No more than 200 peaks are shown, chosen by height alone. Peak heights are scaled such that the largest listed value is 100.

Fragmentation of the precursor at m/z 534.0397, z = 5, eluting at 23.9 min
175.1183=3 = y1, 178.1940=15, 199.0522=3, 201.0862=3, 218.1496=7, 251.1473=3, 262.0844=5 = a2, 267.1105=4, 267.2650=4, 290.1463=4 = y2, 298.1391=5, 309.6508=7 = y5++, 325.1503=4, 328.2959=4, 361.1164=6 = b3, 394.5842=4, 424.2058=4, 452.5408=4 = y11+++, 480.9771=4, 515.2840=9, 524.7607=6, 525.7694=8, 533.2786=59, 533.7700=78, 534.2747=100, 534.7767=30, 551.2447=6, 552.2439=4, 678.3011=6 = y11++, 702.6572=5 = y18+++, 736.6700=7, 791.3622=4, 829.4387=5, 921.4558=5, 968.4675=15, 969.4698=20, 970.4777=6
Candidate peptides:
  C(+57.02)EAVTADSRPHSPQYPHDGRDDR	90%
Modified residues: carbamidomethylation on C1 | Elemental formula: C108H164N38O40S | Share of listed intensity explained: 8% | Cleavages seen: 6 of 22 | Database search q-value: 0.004 | From protein: 5,6-dihydroxyindole-2-carboxylic acid oxidase (TYRP1, P17643) | Organism: Homo sapiens

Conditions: Material from Homo sapiens was analysed. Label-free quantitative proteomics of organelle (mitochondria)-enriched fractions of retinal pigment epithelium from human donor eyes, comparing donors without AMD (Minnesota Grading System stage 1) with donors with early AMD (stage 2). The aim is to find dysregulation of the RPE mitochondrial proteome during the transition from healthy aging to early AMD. Sample conditions: material: retinal pigment epithelium, organelle-enriched fraction; clinical group: early AMD (Minnesota Grading System stage 2). The proteins underwent trypsin digestion. Instrument = Orbitrap Fusion Lumos.